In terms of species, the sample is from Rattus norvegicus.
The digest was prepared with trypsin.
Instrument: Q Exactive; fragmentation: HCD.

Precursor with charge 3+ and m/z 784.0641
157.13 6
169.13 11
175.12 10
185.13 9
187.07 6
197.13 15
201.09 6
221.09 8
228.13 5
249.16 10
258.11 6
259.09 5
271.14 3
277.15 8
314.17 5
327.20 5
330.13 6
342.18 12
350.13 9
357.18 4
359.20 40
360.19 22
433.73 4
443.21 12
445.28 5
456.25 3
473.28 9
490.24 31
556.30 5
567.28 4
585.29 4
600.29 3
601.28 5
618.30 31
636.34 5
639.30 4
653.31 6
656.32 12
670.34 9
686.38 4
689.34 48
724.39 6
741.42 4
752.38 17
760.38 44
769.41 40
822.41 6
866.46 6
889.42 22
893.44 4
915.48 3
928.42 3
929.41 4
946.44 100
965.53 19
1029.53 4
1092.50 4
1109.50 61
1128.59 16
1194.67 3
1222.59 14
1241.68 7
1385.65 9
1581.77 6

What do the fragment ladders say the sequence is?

Charge 3+ and m/z 784.0641 put the neutral mass of the precursor at 2349.170 Da.

Reading the y ions from the C-terminus, with water plus a proton (19.018) as the start:
y1 175.12: +156.10 = R
y3 359.20: +184.08 = perhaps P + S (order unknown)
y4 490.24: +131.04 = M
y5 618.30: +128.06 = Q
y6 689.34: +71.04 = A
y7 760.38: +71.04 = A
y8 889.42: +129.04 = E
y9 946.44: +57.02 = G
y10 1109.50: +163.06 = Y
y11 1222.59: +113.09 = L/I
y12 1385.65: +163.06 = Y
y14 1581.77: +196.12 = perhaps P + V (order unknown)
Delta mass, final y ion to intact peptide (MH+): 768.41 = an unresolved gap

The b-ion series, read from the N-terminus, with a start of 1.007 (one proton):
b2 185.13: +184.12 = perhaps A + L/I (order unknown)
b3 314.17: +129.04 = E
b4 443.21: +129.04 = E
b5 556.30: +113.09 = L/I
b6 670.34: +114.04 = N
b7 769.41: +99.07 = V
b8 866.46: +97.05 = P
b9 965.53: +99.07 = V
b10 1128.59: +163.06 = Y
b11 1241.68: +113.09 = L/I

Combined: (184.12 Da)EELNVPVYLYGEAAQM(184.08 Da)R. These steps give only the mass of each gap. L = Leu or Ile.

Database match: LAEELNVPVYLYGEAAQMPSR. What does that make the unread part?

The gap of 184.12 is LA, calculated 184.121.
The gap of 184.08 is PS, calculated 184.085.
Its calculated mass is 2349.167 Da, and the precursor gives 2349.170.

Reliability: 0.99
Ions assigned:
y9 946.44
y10 1109.50
y6 689.34
y7 760.38
b7 769.41
y3 359.20
y5 618.30
y4 490.24
y8 889.42
internal PVY 360.19
b9 965.53
b7-NH3 752.38
b10 1128.59
internal VP 197.13
y11 1222.59
y3-NH3 342.18
b4 443.21
internal VP-CO 169.13
y1 175.12
internal YL-CO 249.16
b6 670.34
y12 1385.65
internal YGE 350.13
b2 185.13
internal YG 221.09
internal YL 277.15
b11 1241.68
internal AE 201.09
internal GE 187.07
internal GEA 258.11
internal AEE 330.13
a2 157.13
b6-NH3 653.31
b8 866.46
y14 1581.77
b5 556.30
b3 314.17
internal PVYLY 636.34
y5-NH3 601.28
internal EE 259.09
internal LN 228.13
internal LNV 327.20
internal ELN 357.18
y9-NH3 929.41
a7 741.42
y5-H2O 600.29
internal AAQ 271.14
internal ELNV 456.25